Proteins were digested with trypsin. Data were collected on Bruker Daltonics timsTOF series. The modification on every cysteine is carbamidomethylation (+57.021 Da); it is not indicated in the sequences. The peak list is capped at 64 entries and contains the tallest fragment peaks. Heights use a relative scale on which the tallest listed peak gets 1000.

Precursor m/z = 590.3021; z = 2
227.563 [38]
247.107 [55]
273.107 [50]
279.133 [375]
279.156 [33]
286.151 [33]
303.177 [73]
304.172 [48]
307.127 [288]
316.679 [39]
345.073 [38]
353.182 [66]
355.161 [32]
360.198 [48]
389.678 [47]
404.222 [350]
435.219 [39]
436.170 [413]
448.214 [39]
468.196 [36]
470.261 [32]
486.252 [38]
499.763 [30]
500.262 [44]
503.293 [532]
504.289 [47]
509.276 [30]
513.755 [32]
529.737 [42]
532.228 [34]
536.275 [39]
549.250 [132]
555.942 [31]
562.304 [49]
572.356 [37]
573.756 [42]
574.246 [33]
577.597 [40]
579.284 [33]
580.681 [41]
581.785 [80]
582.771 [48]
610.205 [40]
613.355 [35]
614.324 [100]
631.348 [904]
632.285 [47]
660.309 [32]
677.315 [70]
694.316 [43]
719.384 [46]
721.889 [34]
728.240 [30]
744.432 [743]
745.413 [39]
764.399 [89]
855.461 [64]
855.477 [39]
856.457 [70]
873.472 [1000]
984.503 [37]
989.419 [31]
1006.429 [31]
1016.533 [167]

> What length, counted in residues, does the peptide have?
10 residues in total.

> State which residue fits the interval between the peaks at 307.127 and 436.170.
The two peaks differ by 129.043; this matches glutamate (E), residue mass 129.043.

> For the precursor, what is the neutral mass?
From (m/z − 1.00728) × 2 we get 1178.590 Da.

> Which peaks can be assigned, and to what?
{"y3 +AGR": 303.177, "y4 +T": 404.222, "y5 +V": 503.293, "y6 +Q": 631.348, "y7 +L": 744.432, "y8 +E": 873.472, "y9 +E(+14.02)": 1016.533, "b2 +YE(+14.02)": 307.127, "b3 +E": 436.170, "b4 +L": 549.250, "b5 +Q": 677.315, "y3-NH3": 286.151, "y6-NH3": 614.324, "y8-H2O": 855.461, "y8-NH3": 856.457, "y9-H2O²⁺": 499.763, "y9-NH3²⁺": 500.262, "a2": 279.133, "precursor-NH3²⁺": 581.785, "int. E(+14.02)E": 273.107, "int. ELQV": 470.261}

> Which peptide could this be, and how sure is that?
YE(+14.02)ELQVTAGR (fairly high, 90%)

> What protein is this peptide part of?
Keratin, type II cytoskeletal 75 (KRT75, O95678), residues 346 to 355; number of other genes with the same peptide: 2.

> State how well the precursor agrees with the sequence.
Expected m/z 590.3039; deviation -3.0 ppm.

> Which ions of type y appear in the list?
y3, y4, y5, y6, y7, y8 and y9.

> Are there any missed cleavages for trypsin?
No site was missed.